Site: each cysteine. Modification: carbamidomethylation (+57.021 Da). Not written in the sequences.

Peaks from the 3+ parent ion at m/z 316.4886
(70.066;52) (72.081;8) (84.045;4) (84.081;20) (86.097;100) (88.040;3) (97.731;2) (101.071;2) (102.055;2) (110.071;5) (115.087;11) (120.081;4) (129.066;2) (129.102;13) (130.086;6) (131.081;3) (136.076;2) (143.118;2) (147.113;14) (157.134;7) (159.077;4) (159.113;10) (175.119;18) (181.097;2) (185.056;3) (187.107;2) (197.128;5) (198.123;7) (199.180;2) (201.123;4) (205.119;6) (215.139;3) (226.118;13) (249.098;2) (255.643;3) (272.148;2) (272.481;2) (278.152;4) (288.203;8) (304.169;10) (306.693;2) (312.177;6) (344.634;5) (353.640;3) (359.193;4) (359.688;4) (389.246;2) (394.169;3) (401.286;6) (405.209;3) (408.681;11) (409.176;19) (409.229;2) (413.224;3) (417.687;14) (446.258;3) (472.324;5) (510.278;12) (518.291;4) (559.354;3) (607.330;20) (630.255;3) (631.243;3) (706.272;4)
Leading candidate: not identified

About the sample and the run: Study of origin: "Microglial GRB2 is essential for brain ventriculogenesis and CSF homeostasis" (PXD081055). Origin (species): Mus musculus. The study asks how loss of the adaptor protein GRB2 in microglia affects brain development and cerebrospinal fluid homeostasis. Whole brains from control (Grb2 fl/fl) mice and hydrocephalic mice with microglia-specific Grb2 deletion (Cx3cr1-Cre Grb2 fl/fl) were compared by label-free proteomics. Whole brain lysed in RIPA, reduced, alkylated, chloroform/methanol precipitated, LysC/trypsin digested, C18 desalted; nanoLC (nanoACQUITY C18, 180 min gradient) on Q Exactive Plus, data-dependent top-20 HCD, label-free quantification. Proteolytic enzyme: trypsin. Acquisition details: instrument Q Exactive Plus, fragmentation HCD.